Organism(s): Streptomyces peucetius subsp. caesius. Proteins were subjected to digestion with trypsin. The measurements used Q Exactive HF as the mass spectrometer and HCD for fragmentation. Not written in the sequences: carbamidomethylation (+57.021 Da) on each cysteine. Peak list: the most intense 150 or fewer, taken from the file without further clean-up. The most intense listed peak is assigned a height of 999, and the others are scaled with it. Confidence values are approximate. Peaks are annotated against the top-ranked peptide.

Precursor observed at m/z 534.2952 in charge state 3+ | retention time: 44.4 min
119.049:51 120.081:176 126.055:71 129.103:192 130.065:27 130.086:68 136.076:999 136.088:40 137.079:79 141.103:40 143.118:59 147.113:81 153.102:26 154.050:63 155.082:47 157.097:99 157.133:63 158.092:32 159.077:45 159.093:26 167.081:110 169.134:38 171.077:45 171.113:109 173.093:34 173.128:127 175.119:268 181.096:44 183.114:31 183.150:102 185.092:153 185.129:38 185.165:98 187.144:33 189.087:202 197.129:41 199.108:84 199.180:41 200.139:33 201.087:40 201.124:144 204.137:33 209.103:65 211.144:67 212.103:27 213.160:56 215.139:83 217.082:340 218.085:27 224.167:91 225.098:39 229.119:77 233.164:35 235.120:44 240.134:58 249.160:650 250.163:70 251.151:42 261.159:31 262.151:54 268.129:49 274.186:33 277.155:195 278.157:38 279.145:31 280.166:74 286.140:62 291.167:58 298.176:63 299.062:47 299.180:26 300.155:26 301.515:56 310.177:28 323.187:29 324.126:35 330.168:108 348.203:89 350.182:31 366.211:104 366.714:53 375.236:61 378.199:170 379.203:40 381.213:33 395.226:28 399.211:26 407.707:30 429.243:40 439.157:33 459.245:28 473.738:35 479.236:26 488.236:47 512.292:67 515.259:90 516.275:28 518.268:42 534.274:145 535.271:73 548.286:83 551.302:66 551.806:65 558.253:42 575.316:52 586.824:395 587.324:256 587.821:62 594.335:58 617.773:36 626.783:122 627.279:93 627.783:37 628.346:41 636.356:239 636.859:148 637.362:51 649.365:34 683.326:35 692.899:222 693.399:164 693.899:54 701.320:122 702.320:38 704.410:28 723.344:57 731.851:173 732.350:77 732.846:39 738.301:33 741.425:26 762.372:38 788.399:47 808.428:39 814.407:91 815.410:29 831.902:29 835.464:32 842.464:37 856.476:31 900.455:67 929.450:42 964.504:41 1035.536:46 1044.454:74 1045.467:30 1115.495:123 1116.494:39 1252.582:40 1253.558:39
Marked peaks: y1 (175.119), y3 (375.236), y5 (575.316), y6++ (366.211), y8++ (459.245), y10++ (551.302), y11++ (586.824), y12++ (636.356), y13++ (692.899), b2 (217.082), b3 (330.168), y1-NH3 (158.092), y8-NH3 (900.455), a2 (189.087), int. LAD (300.155), b2 isotope (218.085), y6++ isotope (366.714), y10++ isotope (551.806), y11++ isotope (587.324), y11++ 2nd isotope (587.821), y12++ isotope (636.859), y12++ 2nd isotope (637.362), y13++ isotope (693.399), y13++ 2nd isotope (693.899)
Match: SELVAALADRAEVTR [high]
Modifications: none | Molecular formula: C67H117N21O24 | Cleavages seen: 9 of 14 | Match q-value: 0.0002 | Source protein: HU family DNA-binding protein (OGH68_13450, A0ABY6I5X0) | Location: 4-18 | Taxon: Streptomyces peucetius | Stretches of unproven order: S1-E2, A6-L7, A8-D9, A11-E12, V13-T14
Probable second peptide in the scan: YLTPSLPLHADDLGEHSGSK (4+, m/z 535.02): y1 (147.113), b2 (277.155), y3 (291.167), y4 (378.199), y5 (515.259), y7 (701.320), y8 (814.407), y10 (1044.454), y11 (1115.495)